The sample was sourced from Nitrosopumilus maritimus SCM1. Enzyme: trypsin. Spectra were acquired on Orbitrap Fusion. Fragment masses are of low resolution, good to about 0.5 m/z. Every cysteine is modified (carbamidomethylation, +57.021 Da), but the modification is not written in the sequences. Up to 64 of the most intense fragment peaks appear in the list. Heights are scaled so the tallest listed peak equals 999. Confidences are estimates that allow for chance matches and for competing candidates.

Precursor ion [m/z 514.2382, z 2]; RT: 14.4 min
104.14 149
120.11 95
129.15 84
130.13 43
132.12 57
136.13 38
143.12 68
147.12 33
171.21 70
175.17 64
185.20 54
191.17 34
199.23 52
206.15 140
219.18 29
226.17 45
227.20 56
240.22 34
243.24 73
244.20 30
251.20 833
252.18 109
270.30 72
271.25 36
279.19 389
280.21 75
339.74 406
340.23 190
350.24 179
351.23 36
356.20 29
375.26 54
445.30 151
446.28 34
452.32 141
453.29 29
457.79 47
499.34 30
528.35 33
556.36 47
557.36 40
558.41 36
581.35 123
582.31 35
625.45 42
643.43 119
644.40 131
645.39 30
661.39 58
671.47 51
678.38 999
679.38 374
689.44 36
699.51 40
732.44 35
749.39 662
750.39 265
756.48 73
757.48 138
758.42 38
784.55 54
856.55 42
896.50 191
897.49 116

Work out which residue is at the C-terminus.
Arginine, symbol R.

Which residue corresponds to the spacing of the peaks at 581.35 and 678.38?
Subtraction gives 97.03, which matches the residue mass of proline (P) (97.05).

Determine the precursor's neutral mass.
Multiplying (m/z − 1.00728) by 2 gives a neutral mass of 1026.462 Da.

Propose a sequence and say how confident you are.
MFAPEYNR
P(correct): 99%

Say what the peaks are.
120.11 [Imm-F], 136.13 [Imm-Y], 175.17 [y1], 251.20 [a2], 279.19 [b2], 339.74 [y5²⁺], 350.24 [b3], 351.23 [b3 iso1], 375.26 [y6²⁺], 452.32 [y3], 453.29 [y3 iso1], 581.35 [y4], 582.31 [y4 iso1], 661.39 [y5-NH3], 678.38 [y5], 679.38 [y5 iso1], 732.44 [y6-NH3], 749.39 [y6], 750.39 [y6 iso1], 896.50 [y7], 897.49 [y7 iso1]

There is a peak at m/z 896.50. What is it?
The ion observed at m/z 896.50 is y7. It represents the last 7 residues (FAPEYNR), charge 1+.

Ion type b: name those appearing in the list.
b2 and b3.